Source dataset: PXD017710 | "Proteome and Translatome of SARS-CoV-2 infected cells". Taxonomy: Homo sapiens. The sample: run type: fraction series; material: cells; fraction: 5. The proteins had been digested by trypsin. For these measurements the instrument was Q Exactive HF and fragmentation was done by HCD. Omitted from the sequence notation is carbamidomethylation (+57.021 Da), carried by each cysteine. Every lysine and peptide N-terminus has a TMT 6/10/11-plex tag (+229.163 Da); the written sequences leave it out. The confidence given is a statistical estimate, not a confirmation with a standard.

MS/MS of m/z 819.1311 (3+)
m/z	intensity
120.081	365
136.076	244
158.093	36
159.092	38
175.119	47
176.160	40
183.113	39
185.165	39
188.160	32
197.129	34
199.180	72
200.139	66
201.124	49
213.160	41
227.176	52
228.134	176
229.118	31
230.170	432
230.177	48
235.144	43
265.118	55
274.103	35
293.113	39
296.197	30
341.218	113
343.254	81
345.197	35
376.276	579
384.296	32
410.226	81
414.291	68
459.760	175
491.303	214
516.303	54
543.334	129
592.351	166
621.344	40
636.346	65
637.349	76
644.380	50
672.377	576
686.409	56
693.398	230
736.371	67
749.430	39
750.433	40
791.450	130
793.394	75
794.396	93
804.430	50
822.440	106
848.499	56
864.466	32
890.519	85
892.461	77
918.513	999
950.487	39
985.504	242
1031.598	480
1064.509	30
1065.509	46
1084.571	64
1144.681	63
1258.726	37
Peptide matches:
1. LAEQ(+0.98)FVLLNLVYETTDK, almost certain
Modifications: deamidation on Q4 | Elemental formula: C108[13C]8H185N21[15N]2O34 | Calculated mass: 2454.3663 Da | Error: +2.1 ppm | Bonds covered: 15 of 16 | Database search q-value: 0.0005 | Source protein: Anterior gradient protein 2 homolog (AGR2, O95994) | Position in protein: 100-116 | Measured neutral mass: 2454.371 Da | Stretches of unproven order: F5-V6
Identified fragments: y1 at 376.276, y2 at 491.303, y3 at 592.351, y4 at 693.398, y5 at 822.440, y6 at 985.504, y7 at 1084.571, b1 at 343.254, b2 at 414.291, b3 at 543.334, b4 at 672.377, b6 at 918.513, b7 at 1031.598, b8 at 1144.681, b9 at 1258.726, y5-H2O at 804.430, a4 at 644.380, a6 at 890.519, int(VL-CO) at 185.165, int(LL-CO) at 199.180, int(LN-CO) at 200.139, int(VL) at 213.160, int(LL) at 227.176, int(LN) at 228.134, int(YE-CO) at 265.118, int(YE) at 293.113, int(LLN) at 341.218, immonium F at 120.081, immonium Y at 136.076, cleaved tag at 230.170